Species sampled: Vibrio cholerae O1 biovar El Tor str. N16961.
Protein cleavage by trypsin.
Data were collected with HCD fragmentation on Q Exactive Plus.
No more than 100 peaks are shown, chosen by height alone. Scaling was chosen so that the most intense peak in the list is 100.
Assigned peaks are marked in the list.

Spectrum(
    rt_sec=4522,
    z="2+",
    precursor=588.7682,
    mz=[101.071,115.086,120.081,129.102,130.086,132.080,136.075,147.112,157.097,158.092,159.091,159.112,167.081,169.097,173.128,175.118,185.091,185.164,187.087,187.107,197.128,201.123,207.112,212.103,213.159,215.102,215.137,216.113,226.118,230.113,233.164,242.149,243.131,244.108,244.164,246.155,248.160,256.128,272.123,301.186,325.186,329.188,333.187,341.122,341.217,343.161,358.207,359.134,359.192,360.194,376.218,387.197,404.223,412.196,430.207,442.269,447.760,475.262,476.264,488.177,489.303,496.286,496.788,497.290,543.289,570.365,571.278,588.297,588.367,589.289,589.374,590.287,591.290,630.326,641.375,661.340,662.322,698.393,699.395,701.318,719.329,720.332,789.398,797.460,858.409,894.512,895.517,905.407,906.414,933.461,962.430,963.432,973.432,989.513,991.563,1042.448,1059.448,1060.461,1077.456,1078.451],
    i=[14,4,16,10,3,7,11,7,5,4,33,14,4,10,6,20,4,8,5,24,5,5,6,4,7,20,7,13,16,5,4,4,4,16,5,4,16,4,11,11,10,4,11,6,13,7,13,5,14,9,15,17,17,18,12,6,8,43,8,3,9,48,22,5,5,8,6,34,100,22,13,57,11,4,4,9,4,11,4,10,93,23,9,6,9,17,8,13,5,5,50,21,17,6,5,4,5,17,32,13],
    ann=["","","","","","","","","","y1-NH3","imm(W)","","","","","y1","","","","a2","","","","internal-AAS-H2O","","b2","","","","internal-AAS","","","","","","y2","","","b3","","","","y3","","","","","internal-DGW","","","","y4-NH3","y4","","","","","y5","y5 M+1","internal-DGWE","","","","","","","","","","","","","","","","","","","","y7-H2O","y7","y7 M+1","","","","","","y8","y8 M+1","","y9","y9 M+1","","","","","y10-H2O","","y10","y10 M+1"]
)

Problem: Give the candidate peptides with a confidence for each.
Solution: VDGWEDAASAR (confidence 99%)

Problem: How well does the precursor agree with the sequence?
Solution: Theoretical m/z = 588.7676, thus error = +1.0 ppm.

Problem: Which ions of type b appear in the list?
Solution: b2 and b3.

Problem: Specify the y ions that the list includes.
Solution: y1, y2, y3, y4, y5, y7, y8, y9 and y10.